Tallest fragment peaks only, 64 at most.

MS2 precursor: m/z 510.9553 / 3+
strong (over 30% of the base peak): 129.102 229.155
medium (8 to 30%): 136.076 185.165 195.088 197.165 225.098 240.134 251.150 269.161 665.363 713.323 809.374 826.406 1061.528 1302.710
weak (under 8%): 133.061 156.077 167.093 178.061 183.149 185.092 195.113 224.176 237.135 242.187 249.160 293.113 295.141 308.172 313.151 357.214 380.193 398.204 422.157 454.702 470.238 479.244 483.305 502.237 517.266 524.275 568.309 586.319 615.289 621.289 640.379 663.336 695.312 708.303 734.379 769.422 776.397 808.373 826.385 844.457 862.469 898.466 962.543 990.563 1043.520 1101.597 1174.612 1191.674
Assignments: 229.155 [y2 +PL], 357.214 [y3 +Q], 242.187 [b2 +KI], 663.336 [b5 +YEE], 862.469 [b7 +KA], 990.563 [b8 +K], 1302.710 [b11 +PSQ], 524.275 [y5-NH3], 224.176 [b2-H2O], 517.266 [b4-NH3], 844.457 [b7-H2O], 295.141 [int PSQ-H2O], 313.151 [int PSQ], 422.157 [int YEE], 136.076 [Y immonium]
Suggested sequence: KIYEEKAKPSQPL
Assignment confidence: very high, 99%
Modifications: none | Elemental formula: C70H115N17O21 | Monoisotopic mass: 1529.8453 Da | Bonds covered: 6 of 12 | Species: Caenorhabditis elegans | Precursor neutral mass: 1529.844 Da | Termini: one end was not made by the enzyme

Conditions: Sampled organism(s): Caenorhabditis elegans. Conditions of this sample: strain: syp-4::ha(ie29); gfp::cosa-1(meIs8); genotype: HA-tagged SYP-4, GFP-tagged COSA-1; material: meiotic nuclei from germline; time: young adult (48 hours after L1); medium: peptone-enriched nematode growth medium with E. coli OP50; treatment: bait: anti-HA antibody (SYP-4::HA); extract: anti-HA immunoprecipitation, in-gel digestion. The protein sample was treated with chymotrypsin for digestion.